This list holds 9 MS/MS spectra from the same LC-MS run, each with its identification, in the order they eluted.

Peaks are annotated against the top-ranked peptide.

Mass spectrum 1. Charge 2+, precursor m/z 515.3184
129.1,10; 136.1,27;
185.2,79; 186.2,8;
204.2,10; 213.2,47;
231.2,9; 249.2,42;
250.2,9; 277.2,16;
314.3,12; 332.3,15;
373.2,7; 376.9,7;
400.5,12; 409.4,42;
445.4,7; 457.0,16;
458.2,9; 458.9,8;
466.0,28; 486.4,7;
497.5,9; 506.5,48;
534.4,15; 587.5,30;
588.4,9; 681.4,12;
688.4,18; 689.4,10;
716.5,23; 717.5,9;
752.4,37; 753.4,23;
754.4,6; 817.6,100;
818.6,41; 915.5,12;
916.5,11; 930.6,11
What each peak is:
204.2	y2 +GK
332.3	y3 +K
445.4	y4 +I
587.5	y6 +AA
716.5	y7 +E
817.6	y8 +T
409.4	y8^2
930.6	y9 +L
466.0	y9^2
213.2	b2 +VL
314.3	b3 +T
129.1	y1-18
400.5	y8-18^2
457.0	y9-18^2
185.2	a2
486.4	a5
506.5	precursor-18^2
588.4	y6 iso1
717.5	y7 iso1
818.6	y8 iso1
Likeliest peptide: VLTEAAIKGK (confidence 99%)
Bonds covered: 7 of 9 | From protein: DNA-directed RNA polymerase subunit beta' (rpoC, B8I5N3) | Residues: 1124-1133 | Measured neutral mass: 1028.622 Da

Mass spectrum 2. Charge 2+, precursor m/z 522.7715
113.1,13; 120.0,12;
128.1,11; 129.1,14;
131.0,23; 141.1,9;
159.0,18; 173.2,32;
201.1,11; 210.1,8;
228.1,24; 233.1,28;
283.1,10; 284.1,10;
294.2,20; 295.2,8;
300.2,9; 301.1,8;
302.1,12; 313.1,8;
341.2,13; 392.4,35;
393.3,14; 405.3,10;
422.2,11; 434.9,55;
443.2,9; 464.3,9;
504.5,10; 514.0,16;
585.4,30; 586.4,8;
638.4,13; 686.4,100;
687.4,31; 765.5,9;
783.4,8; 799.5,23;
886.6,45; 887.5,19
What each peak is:
294.2	y2 +FK
422.2	y3 +Q
585.4	y4 +Y
686.4	y5 +T
799.5	y6 +I
886.6	y7 +S
159.0	b2 +GT
129.1	y1-18
405.3	y3-17
434.9	y7-18^2
141.1	b2-18
228.1	b3-18
341.2	b4-18
131.0	a2
514.0	precursor-18^2
120.0	imm(F)
586.4	y4 iso1
687.4	y5 iso1
887.5	y7 iso1
Likeliest peptide: GTSITYQFK (confidence 99%)
Bonds covered: 6 of 8 | From protein: Ig-like, group 2 (Ccel_3406, B8I1Q9) | Residues: 941-949 | Measured neutral mass: 1043.528 Da

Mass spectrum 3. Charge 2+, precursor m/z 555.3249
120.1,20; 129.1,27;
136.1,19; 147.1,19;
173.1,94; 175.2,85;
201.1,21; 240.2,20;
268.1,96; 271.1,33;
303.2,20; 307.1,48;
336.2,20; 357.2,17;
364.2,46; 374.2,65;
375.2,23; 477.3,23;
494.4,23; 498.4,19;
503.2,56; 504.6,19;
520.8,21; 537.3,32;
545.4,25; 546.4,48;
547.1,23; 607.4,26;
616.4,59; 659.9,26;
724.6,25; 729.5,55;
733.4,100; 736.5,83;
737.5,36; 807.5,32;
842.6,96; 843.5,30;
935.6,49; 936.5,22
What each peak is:
175.2	y1 +R
303.2	y2 +Q
374.2	y3 +A
503.2	y4 +E
616.4	y5 +L
729.5	y6 +L
842.6	y7 +I
268.1	b2 +[-17.0265]-QR
494.4	b4 +IL
607.4	b5 +L
736.5	b6 +E
807.5	b7 +A
935.6	b8 +Q
357.2	y3-17
364.2	b3-17
477.3	b4-17
240.2	a2
546.4	precursor-18^2
375.2	y3 iso1
737.5	b6 iso1
843.5	y7 iso1
936.5	b8 iso1
Likeliest peptide: [-17.0265]-QRILLEAQR (confidence 99%)
Bonds covered: 7 of 8 | From protein: H+-ATPase subunit H (Ccel_1879, B8I384) | Residues: 59-67 | Measured neutral mass: 1108.635 Da

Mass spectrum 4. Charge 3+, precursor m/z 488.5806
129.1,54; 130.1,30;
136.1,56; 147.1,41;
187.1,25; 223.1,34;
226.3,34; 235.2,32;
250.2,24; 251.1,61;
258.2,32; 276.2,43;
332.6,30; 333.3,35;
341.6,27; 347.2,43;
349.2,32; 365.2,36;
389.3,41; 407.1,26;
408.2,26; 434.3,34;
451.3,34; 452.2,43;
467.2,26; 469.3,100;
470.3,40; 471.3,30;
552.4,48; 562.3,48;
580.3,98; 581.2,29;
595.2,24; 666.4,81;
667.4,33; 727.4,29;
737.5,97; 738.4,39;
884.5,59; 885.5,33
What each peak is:
147.1	y1 +K
276.2	y2 +E
389.3	y3 +I
552.4	y4 +Y
666.4	y5 +N
737.5	y6 +A
884.5	y7 +F
251.1	b2 +HI
365.2	b3 +N
452.2	b4 +S
580.3	b5 +Q
727.4	b6 +F
595.2	b10^2
129.1	y1-18
347.2	b3-18
562.3	b5-18
223.1	a2
136.1	imm(Y)
581.2	b5 iso1
667.4	y5 iso1
738.4	y6 iso1
885.5	y7 iso1
Likeliest peptide: HINSQFANYIEK (confidence 99%)
Bonds covered: 10 of 11 | From protein: Transcriptional regulator, GntR family (Ccel_0023, B8I3T4) | Residues: 118-129 | Measured neutral mass: 1462.720 Da

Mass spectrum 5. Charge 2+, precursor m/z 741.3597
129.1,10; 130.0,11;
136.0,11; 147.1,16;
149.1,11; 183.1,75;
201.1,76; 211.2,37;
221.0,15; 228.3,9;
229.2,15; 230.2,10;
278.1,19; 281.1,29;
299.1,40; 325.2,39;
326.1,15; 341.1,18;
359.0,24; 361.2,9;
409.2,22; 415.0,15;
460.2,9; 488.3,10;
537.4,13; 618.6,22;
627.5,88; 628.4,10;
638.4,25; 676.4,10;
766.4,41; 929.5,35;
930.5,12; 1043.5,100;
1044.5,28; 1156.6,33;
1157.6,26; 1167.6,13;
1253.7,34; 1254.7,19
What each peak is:
147.1	y1 +K
278.1	y2 +M
409.2	y3 +M
537.4	y4 +Q
638.4	y5 +T
766.4	y6 +Q
929.5	y7 +Y
1043.5	y8 +N
1156.6	y9 +L
1253.7	y10 +P
627.5	y10^2
229.2	b2 +DL
129.1	y1-18
211.2	b2-18
201.1	a2
136.0	imm(Y)
930.5	y7 iso1
1044.5	y8 iso1
1157.6	y9 iso1
1254.7	y10 iso1
Likeliest peptide: DLPLNYQTQMMK (confidence 99%)
Bonds covered: 10 of 11 | From protein: Acetyl-CoA decarbonylase/synthase complex subunit alpha (cdhA, F4C0K8) | Residues: 740-751 | Measured neutral mass: 1480.705 Da

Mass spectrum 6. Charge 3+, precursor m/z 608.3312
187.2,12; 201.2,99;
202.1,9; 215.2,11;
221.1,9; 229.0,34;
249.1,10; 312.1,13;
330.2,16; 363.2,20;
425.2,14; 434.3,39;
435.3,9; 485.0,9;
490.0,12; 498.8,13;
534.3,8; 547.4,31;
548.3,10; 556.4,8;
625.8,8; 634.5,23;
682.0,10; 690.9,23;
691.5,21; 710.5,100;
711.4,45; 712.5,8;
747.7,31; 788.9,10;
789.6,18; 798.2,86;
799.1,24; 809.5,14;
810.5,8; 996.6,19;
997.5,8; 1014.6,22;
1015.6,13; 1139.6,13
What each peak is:
363.2	y3 +SEK
434.3	y4 +A
547.4	y5 +I
710.5	y6 +Y
809.5	y7 +V
1139.6	y10 +DNT
634.5	y11^2 +K
690.9	y12^2 +L
747.7	y13^2 +L
798.2	y14^2 +T
229.0	b2 +DL
330.2	b3 +T
556.4	b5 +LL
1014.6	b9
682.0	y12-18^2
312.1	b3-18
425.2	b4-18
996.6	b9-18
201.2	a2
498.8	b9-18^2 or y13^3
435.3	y4 iso1
548.3	y5 iso1
711.4	y6 iso1
810.5	y7 iso1
997.5	b9-18 iso1
1015.6	b9 iso1
Likeliest peptide: DLTLLKDNTVYIASEK (confidence 99%)
Bonds covered: 10 of 15 | From protein: SLH domain-containing protein (Ccel_0288, B8I595) | Residues: 603-618 | Measured neutral mass: 1821.972 Da

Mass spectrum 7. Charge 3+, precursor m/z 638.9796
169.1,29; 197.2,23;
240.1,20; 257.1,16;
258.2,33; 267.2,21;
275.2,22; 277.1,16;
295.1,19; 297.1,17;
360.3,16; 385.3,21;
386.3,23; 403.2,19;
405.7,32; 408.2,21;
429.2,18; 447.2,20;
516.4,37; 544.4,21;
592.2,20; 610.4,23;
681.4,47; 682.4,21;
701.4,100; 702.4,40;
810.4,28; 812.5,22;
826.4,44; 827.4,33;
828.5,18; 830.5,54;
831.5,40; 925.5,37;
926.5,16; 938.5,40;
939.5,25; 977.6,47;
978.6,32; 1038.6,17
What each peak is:
275.2	y2 +QK
403.2	y3 +Q
516.4	y4 +L
701.4	y6 +GQ
830.5	y7 +E
977.6	y8 +F
197.2	b2 +PV
360.3	b3 +Y
447.2	b4 +S
610.4	b5 +Y
681.4	b6 +A
810.4	b7 +E
938.5	b8 +Q
257.1	y2-18
385.3	y3-18
386.3	y3-17
812.5	y7-18
544.4	y9-18^2
429.2	b4-18
592.2	b5-18
169.1	a2
682.4	b6 iso1
702.4	y6 iso1
939.5	b8 iso1
978.6	y8 iso1
Likeliest peptide: PVYSYAEQFEGQLQQK (confidence 99%)
Bonds covered: 12 of 15 | From protein: Putative phage major capsid protein (Ccel_3044, B8I904) | Residues: 2-17 | Measured neutral mass: 1913.917 Da

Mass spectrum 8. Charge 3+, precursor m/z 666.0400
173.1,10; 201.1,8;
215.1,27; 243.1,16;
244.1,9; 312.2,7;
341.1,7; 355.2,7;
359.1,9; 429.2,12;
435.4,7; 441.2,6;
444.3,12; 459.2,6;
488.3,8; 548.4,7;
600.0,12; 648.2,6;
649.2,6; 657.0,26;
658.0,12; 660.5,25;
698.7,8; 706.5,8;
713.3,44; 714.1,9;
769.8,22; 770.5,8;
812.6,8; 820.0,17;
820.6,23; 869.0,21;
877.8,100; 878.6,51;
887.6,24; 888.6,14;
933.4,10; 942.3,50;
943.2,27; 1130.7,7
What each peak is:
488.3	y4
812.6	y7 +NPL
600.0	y10^2 +RDD
713.3	y12^2 +II
769.8	y13^2 +I
820.0	y14^2 +T
877.8	y15^2 +D
942.3	y16^2 +E
243.1	b2 +IE
459.2	b4 +DT
441.2	b4-18
215.1	a2
770.5	a7
660.5	precursor-18^3
Likeliest peptide: IEDTIIIRDDNPLVLTR (confidence 99%)
Bonds covered: 8 of 16 | From protein: Peptidase M24 (Ccel_1923, B8I3C8) | Residues: 337-353 | Measured neutral mass: 1995.098 Da

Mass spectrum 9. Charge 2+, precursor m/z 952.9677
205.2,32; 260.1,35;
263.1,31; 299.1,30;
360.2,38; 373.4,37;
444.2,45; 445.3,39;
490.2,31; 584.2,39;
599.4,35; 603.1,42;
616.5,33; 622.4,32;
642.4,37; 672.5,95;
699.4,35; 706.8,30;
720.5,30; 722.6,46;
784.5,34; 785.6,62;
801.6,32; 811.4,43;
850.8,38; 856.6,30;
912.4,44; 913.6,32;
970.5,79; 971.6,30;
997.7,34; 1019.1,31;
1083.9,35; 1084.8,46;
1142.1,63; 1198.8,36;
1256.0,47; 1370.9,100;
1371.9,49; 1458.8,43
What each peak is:
260.1	y2 +LK
373.4	y3 +L
444.2	y4 +A
672.5	y6 +DL
785.6	y7 +L
856.6	y8 +A
970.5	y9 +N
1083.9	y10 +I
1198.8	y11 +D
1256.0	y12 +G
1370.9	y13 +D
720.5	y14-18^2
971.6	y9 iso1
1371.9	y13 iso1
Likeliest peptide: ADM[+15.9949]NSDGDINALDLALLK (confidence 99%)
Bonds covered: 11 of 17 | From protein: cellulase (Ccel_0739, B8I7W0) | Residues: 654-671 | Measured neutral mass: 1903.921 Da

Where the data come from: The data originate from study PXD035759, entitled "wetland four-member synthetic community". The sample: organism: Ruminiclostridium cellulolyticum + Desulfovibrio vulgaris + Methanospirillum hungatei + Methanosaeta concilii; strain: H10 + Hildenborough + JF-1 + GP6; material: cells (quad-culture cell pellet); medium: modified VM medium with 10 g/L cellulose. The proteins had been digested by trypsin. Note that the data were acquired on LTQ Orbitrap Elite with HCD fragmentation. MS2 resolution: low (0.5 m/z tolerance).